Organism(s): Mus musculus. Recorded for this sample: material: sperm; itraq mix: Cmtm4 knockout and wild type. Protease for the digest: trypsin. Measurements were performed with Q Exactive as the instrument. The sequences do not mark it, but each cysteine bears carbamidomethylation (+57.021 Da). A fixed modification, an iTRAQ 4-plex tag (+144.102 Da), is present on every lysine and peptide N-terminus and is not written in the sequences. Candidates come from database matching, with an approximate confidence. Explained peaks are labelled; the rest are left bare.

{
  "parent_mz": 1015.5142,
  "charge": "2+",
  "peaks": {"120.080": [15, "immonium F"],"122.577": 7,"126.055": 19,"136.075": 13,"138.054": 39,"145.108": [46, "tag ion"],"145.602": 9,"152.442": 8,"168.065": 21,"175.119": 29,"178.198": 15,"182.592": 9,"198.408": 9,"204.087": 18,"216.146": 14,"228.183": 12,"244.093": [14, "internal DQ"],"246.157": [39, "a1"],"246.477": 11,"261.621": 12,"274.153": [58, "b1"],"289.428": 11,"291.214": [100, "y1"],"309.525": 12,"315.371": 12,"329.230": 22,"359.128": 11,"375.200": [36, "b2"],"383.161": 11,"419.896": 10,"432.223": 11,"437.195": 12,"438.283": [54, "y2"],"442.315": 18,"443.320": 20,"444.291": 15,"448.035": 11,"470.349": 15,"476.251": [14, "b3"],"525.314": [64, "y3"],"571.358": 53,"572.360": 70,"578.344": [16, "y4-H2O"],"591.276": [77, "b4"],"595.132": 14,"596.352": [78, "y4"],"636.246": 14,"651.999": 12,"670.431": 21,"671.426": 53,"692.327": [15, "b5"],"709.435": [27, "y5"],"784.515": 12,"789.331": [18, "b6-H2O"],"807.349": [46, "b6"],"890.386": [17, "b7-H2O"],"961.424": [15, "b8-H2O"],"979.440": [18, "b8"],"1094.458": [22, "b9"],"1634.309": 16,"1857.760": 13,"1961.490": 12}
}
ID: ETTDTDTADQVIASFK 99%
Modifications: only the fixed ones
Formula: C81[13C]6H140N20[15N]2O33
Calculated monoisotopic mass: 2029.0095 Da
Cleavages seen: 13 of 15
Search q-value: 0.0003
Protein: Alpha-actinin-4 (Actn4, P57780)
Residues: 839-854
Protein's organism: Mus musculus
Measured neutral mass: 2029.014 Da
Order not fixed by the main ion series: T7-A8, Q10-V11